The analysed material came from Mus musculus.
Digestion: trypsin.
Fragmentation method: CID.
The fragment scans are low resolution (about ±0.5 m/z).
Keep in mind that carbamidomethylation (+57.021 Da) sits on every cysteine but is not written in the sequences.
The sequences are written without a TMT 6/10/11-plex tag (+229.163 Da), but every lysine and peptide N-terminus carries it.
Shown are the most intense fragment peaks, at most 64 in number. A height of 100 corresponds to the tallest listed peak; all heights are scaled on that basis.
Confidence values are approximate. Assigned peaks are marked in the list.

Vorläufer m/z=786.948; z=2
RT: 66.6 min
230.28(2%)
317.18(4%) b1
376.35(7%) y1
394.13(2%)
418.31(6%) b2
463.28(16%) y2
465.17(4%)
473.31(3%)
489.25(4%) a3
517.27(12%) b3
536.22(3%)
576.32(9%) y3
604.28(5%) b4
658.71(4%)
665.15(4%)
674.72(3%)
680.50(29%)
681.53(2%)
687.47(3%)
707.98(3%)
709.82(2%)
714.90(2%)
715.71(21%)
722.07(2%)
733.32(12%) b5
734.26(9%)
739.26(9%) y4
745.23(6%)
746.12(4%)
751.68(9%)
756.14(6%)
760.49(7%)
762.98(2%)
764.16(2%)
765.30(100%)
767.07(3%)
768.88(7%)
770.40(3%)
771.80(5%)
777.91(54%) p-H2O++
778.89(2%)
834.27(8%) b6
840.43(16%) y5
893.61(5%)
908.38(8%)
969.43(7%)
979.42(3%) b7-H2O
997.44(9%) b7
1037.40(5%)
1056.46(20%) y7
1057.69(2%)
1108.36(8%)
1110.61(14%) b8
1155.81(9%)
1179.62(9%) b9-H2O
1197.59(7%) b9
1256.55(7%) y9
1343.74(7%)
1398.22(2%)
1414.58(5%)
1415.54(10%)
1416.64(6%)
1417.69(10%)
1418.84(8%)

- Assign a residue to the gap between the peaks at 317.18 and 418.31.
  The peaks are 101.13 apart, matching threonine (T) with residue mass 101.05.

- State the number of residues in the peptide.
  The peptide has 10 residues.

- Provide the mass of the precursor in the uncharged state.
  Computed: 1571.881 Da. Method: (m/z − 1.00728) × 2.

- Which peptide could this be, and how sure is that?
  STVSETYLSK
Reliability: high

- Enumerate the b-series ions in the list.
  b1, b2, b3, b4, b5, b6, b7, b8 and b9.

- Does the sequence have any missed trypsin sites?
  There are none.

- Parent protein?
  SLIT-ROBO Rho GTPase-activating protein 1 (Srgap1, Q91Z69), residues 413 to 422.

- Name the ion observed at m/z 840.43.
  At m/z 840.43 the ion is y5, which denotes the last 5 residues (TYLSK), charge 1+.